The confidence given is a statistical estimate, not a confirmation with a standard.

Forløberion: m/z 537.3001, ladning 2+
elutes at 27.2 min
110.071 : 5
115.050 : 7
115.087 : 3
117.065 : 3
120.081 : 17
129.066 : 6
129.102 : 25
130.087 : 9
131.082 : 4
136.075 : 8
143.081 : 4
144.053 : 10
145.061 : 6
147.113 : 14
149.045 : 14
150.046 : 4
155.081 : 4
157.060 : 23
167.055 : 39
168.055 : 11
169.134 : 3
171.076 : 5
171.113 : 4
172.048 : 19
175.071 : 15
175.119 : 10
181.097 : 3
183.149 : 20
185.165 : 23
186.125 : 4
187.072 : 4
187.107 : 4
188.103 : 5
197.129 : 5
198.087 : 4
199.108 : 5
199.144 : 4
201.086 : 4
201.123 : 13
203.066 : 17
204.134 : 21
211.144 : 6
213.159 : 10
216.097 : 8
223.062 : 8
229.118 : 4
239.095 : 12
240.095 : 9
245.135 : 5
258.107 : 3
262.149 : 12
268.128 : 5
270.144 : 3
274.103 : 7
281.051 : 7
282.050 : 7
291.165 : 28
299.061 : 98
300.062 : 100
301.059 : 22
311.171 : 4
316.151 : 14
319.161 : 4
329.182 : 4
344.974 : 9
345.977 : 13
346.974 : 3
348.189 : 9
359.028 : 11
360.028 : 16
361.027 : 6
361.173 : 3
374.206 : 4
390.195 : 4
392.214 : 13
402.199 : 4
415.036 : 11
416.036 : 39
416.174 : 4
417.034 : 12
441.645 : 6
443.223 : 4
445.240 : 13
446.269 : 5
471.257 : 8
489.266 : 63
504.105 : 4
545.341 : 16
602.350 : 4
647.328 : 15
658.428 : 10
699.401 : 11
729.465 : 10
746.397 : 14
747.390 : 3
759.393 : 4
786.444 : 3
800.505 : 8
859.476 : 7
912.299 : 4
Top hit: SGEAAIVIGTR
Confidence: 90%
Runners-up: none found
Mods: none | Precursor error: -1.9 ppm | Bonds covered: 7 of 10 | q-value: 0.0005 | Precursor neutral mass: 1072.586 Da | Order taken from the database: S1-G2, I8-T10
Annotation: y1 at 175.119, y4 at 446.269, y5 at 545.341, y6 at 658.428, y7 at 729.465, y8 at 800.505, b2 at 145.061, b3 at 274.103, b5 at 416.174, a2 at 117.065

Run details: Digestion was done with trypsin. Note that the data were acquired on Q Exactive with HCD fragmentation.